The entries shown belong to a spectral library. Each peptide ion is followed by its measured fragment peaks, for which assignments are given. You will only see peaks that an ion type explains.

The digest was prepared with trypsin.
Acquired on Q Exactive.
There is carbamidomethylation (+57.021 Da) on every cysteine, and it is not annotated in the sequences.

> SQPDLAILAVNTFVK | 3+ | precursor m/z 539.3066
<pre>
* (120.081 41.04) [immonium F]
* (129.103 15.77) [y1-H2O]
* (130.087 11.20) [y1-NH3]
* (147.113 12.02) [y1]
* (157.134 11.19) [int LA-CO]
* (185.129 14.36) [int LA]
* (199.070 8.69) [b2-NH3]
* (213.088 64.16) [int PD]
* (216.098 76.42) [b2]
* (246.183 11.79) [y2]
* (298.213 9.11) [int LAI]
* (326.169 63.38) [int PDL]
* (393.250 13.68) [y3]
* (397.208 75.93) [int PDLA]
* (494.297 15.70) [y4]
* (510.292 34.30) [y14+++]
* (523.250 13.96) [b5-H2O]
* (594.288 39.23) [b6-H2O]
* (608.340 45.14) [y5]
* (612.302 54.20) [b6]
* (707.408 74.07) [y6]
* (725.383 31.32) [b7]
* (778.445 100.00) [y7]
* (891.536 51.90) [y8]
* (1004.606 10.03) [y9]
</pre>
Match confidence: near certain